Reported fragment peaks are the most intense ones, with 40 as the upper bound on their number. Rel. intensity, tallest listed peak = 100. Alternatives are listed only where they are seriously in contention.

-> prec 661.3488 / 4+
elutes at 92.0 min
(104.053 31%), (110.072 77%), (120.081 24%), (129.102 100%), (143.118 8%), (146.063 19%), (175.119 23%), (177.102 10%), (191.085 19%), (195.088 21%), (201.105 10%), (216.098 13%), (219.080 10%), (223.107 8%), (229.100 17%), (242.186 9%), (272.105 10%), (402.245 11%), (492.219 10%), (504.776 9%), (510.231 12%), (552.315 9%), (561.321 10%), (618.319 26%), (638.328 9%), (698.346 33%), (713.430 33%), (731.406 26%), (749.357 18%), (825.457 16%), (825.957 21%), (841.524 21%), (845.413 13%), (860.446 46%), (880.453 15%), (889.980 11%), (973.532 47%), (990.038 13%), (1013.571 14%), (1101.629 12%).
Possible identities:
  MSAGLGFSLEGGKGSLHGDKPLTINR, probability 90%
Modified residues: none
Calculated monoisotopic mass: 2641.3646 Da
Mass error: +0.6 ppm
Explained intensity: 41%
Observed mass: 2641.366 Da
Order not shown by the fragments: M1-S2, A3-F7, S8-L9, G11-H17, G18-D19, P21-T23, I24-N25
Fragment annotation:
175.119  y1
402.245  y3
713.430  y6
841.524  y7
1013.571  y9
825.457  y16²⁺
889.980  y17²⁺
990.038  y19²⁺
219.080  b2
272.105  b3-H2O
191.085  a2
216.098  int. SAG
104.053  imm M
110.072  imm H
120.081  imm F
825.957  y16²⁺ M+1
Likely also present: HGDSLKEIKIEISELNR [z=3] - b2 195.088, b5 510.231, y5 618.319, b6 638.328, y6 731.406, y7 860.446, b8 880.453, y8 973.532, y9 1101.629

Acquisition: Species: Homo sapiens. The sample: material: peripheral blood mononuclear cells; treatment: inflammatory stimulation plus dexamethasone; extract: nuclear proteins; method: Q Exactive LC-MS/MS. Protease used: trypsin. These are HCD spectra.